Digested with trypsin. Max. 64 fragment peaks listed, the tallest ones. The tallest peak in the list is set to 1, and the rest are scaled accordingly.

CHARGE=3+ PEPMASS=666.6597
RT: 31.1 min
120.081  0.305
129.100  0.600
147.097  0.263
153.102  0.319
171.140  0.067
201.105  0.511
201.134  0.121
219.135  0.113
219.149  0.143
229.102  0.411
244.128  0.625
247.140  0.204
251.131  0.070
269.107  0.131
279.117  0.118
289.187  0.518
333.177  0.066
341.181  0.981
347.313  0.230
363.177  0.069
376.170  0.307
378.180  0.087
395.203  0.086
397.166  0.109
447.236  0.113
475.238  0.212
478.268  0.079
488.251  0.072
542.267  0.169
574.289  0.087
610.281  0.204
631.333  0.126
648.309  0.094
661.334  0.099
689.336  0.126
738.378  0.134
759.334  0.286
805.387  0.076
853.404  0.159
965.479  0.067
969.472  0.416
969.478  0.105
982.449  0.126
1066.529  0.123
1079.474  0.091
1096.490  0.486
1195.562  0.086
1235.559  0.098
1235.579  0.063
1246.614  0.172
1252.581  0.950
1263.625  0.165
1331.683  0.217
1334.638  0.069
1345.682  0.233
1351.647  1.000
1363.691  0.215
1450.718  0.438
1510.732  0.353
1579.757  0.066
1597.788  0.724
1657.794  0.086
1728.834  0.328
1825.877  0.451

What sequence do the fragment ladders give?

The precursor at m/z 666.6597 with charge 3+ has a neutral mass of 1996.957 Da.

y ladder as read from the C-terminus, with water plus a proton (19.018) as the base:
y(n) 333.177: +314.159 = a gap (could be K + W, in either order)
y(n) 610.281: +277.104 = a gap (could be N + Y, in either order)
y(n) 738.378: +128.097 = K
y(n) 853.404: +115.026 = D
y(n) 982.449: +129.045 = E
y(n) 1096.490: +114.041 = N
y(n) 1195.562: +99.072 = V
y(n) 1252.581: +57.019 = G
y(n) 1351.647: +99.066 = V
y(n) 1450.718: +99.071 = V
y(n) 1597.788: +147.070 = F
y(n) 1728.834: +131.046 = M
y(n) 1825.877: +97.043 = P
Going from the last y ion to the whole peptide (MH+): 172.09 = a gap (could be A + T, in either order)

These steps get as far as [172.09 Da]PMFVVGVNEDK[277.104 Da][314.159 Da], leaving the gaps open.

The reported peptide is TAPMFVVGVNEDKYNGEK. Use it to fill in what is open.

Gap 172.09 -> TA (172.085)
Gap 277.104 -> YN (277.106)
Gap 314.159 -> GEK (314.159)
The peptide's calculated mass is 1996.956 Da.

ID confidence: confident, 99%
Annotation:
imm. F: 120.081
y3: 333.177
int. PMF: 376.170
int. PMFV: 475.238
y5: 610.281
y6: 738.378
y7: 853.404
y8: 982.449
y9-NH3: 1079.474
y9: 1096.490
y10: 1195.562
y11-NH3: 1235.559
y11: 1252.581
y12: 1351.647
y13: 1450.718
y14: 1597.788
y15: 1728.834
y16: 1825.877